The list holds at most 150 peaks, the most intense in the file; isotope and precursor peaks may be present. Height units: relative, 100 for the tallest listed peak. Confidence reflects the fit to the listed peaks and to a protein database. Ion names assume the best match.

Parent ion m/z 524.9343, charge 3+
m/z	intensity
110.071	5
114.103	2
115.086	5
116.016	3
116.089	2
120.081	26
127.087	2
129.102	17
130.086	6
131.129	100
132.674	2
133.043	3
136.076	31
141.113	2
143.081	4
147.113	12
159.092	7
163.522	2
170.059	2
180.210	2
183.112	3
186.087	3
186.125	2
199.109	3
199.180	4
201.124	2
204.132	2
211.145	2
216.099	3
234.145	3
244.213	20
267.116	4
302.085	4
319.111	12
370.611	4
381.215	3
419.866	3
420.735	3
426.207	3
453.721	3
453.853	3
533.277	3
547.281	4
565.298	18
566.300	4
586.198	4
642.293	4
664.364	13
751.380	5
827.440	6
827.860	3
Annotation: 115.086 -> a2, 120.081 -> Imm-F, 129.102 -> y1-H2O, 130.086 -> y1-NH3, 136.076 -> Imm-Y, 143.081 -> b2, 147.113 -> y1, 183.112 -> y3^2, 664.364 -> y6, 751.380 -> y14^2
Interpretation: AANTLSSTYGEIAFK
ID confidence: 0.90
Modified residues: none
Mass error: -1.3 ppm
Matched intensity: 31%
Cleavages seen: 5 of 14
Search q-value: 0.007

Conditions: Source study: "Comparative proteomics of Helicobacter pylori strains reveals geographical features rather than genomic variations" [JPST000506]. Sample details: organism: Helicobacter pylori. Digestion protease: trypsin.